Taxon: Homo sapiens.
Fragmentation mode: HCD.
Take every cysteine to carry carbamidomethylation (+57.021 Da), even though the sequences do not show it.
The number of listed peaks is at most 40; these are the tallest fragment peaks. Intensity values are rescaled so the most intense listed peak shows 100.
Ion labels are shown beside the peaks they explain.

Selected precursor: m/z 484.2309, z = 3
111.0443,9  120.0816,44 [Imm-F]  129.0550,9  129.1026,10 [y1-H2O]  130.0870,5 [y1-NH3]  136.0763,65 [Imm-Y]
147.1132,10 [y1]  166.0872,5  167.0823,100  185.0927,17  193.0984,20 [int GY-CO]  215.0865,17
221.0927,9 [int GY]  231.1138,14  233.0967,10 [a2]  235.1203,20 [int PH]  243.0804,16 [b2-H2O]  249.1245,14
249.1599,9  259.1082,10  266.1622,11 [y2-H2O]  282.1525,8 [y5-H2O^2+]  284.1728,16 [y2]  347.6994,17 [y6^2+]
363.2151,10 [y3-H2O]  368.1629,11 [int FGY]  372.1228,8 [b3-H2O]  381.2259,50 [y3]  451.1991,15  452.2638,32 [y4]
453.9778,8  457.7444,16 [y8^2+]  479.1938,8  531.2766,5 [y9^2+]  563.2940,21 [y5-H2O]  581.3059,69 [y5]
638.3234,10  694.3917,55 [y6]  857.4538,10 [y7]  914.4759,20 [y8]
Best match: EMEFGYIEAPHK
Chance of being right: 99%
Mods: none
Calculated monoisotopic mass: 1449.6599 Da
Error: +7.6 ppm
Explained intensity: 70%
Bonds covered: 9 of 11
Taxon: Homo sapiens
Precursor neutral mass: 1449.671 Da
Stretches of unproven order: E1-E3